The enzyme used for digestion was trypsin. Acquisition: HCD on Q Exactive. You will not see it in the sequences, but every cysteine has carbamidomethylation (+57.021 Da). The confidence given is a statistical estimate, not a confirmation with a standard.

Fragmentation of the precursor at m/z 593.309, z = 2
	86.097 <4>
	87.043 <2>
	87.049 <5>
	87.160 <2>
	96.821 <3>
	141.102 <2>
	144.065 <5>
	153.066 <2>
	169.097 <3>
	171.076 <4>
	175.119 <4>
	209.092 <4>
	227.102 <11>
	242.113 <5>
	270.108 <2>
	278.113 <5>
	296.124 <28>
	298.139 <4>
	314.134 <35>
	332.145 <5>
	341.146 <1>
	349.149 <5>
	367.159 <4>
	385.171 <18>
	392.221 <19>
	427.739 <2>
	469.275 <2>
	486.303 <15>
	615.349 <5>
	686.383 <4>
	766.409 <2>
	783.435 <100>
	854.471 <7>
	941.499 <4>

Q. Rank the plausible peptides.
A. (+42.01)-TTSAPAEPTLR
How sure: high, 99%

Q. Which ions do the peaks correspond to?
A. y1 (175.119); y4 (486.303); y5 (615.349); y6 (686.383); y7 (783.435); y7 2+ (392.221); y8 (854.471); y8 2+ (427.739); y9 (941.499); b1 (144.065); b3 (332.145); y4-NH3 (469.275); y7-NH3 (766.409); b2-H2O (227.102); b3-H2O (314.134); b4-H2O (385.171); int. AP-CO (141.102); int. AP (169.097); int. PAE (298.139); immonium L/I (86.097)

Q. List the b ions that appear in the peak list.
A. b1 and b3.

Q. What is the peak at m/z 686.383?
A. m/z 686.383 represents y6, namely the last 6 residues (AEPTLR), charge 1+.

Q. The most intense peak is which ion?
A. Assignment for m/z 783.435: y7, i.e. the last 7 residues (PAEPTLR), charge 1+.

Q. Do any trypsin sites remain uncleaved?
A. No missed sites.